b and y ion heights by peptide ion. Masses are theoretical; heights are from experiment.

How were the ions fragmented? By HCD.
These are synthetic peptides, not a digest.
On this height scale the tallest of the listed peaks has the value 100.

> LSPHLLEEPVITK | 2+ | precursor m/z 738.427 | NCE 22
147.113 [29] = y1
201.123 [47] = b2
248.160 [38] = y2
361.245 [19] = y3
435.235 [31] = b4
548.319 [53] = b5
557.366 [31] = y5
589.843 [9] = y10^2+
638.369 [100] = y11^2+
661.403 [17] = b6
686.408 [14] = y6
790.446 [10] = b7
815.451 [30] = y7
919.488 [11] = b8
928.535 [44] = y8
1041.619 [14] = y9

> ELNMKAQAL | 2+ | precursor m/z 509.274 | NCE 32
132.102 [100] = y1
203.139 [58] = y2
243.134 [24] = b2
331.198 [7] = y3
357.177 [21] = b3
388.210 [2] = y7^2+
402.235 [4] = y4
444.752 [1] = y8^2+
488.217 [5] = b4
530.330 [46] = y5
616.312 [5] = b5
661.370 [30] = y6
687.349 [16] = b6
775.413 [50] = y7
815.408 [10] = b7
886.445 [6] = b8
888.497 [2] = y8

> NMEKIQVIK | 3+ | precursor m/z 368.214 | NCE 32
147.113 [100] = y1
180.136 [2] = y3^2+
244.166 [2] = y4^2+
246.091 [3] = b2
260.197 [52] = y2
300.708 [1] = y5^2+
359.265 [27] = y3
364.755 [17] = y6^2+
372.689 [1] = b6^2+
375.133 [2] = b3
487.324 [25] = y4
494.797 [3] = y8^2+
600.408 [37] = y5
728.503 [6] = y6
744.371 [1] = b6
857.545 [2] = y7